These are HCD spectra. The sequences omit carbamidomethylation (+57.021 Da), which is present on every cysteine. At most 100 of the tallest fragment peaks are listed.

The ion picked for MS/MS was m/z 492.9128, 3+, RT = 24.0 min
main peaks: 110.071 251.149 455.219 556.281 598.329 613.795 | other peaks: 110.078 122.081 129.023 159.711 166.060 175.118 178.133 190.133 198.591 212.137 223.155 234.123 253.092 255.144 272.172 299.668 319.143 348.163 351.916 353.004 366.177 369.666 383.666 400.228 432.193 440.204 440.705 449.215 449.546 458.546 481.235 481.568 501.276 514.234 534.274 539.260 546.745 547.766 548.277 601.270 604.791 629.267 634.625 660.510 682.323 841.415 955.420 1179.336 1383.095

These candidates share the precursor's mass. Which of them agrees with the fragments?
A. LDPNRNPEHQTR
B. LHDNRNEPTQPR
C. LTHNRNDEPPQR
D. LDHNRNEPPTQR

Answer: B

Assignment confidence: 99%
Ions assigned: 110.071: Imm-H, 175.118: y(1)+, 223.155: a(2)+, 251.149: b(2)+, 253.092: internal HD, 255.144: y(2)-NH3+, 272.172: y(2)+, 299.668: y(5)++, 348.163: b(3)-H2O+, 366.177: b(3)+, 400.228: y(3)+, 440.204: b(7)++, 440.705: b(7)++ 13C, 455.219: y(11)+++, 501.276: y(4)+, 514.234: internal NRNE, 539.260: b(9)++, 547.766: y(9)-NH3++, 556.281: y(9)++, 598.329: y(5)+, 604.791: y(10)-H2O++, 613.795: y(10)++, 682.323: y(11)++, 841.415: y(7)+